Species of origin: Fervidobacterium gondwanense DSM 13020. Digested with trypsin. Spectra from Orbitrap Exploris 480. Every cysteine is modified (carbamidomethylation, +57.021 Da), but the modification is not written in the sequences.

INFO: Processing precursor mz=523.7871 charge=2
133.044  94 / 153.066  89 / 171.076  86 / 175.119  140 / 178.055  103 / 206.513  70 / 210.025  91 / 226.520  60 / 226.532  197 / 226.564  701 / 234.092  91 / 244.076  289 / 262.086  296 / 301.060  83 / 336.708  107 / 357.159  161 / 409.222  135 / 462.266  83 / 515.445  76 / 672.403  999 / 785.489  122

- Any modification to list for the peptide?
  Nope.

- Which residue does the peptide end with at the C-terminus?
  R, arginine.

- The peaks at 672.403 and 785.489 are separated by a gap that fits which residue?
  Delta = 113.086; match: leucine or isoleucine (L/I) (residue mass 113.084).

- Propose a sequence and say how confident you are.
  CTLPLTSVR (prob. 0.99)

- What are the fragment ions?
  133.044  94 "a1" / 153.066  89 "?" / 171.076  86 "?" / 175.119  140 "y1" / 178.055  103 "?" / 206.513  70 "?" / 210.025  91 "?" / 226.520  60 "?" / 226.532  197 "?" / 226.564  701 "?" / 234.092  91 "a2" / 244.076  289 "b2-H2O" / 262.086  296 "b2" / 301.060  83 "?" / 336.708  107 "y6^2" / 357.159  161 "b3-H2O" / 409.222  135 "?" / 462.266  83 "y4" / 515.445  76 "?" / 672.403  999 "y6" / 785.489  122 "y7"

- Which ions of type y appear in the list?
  y1, y4, y6 and y7.

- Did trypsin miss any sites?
  Missed sites: 0.

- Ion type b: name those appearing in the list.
  b2.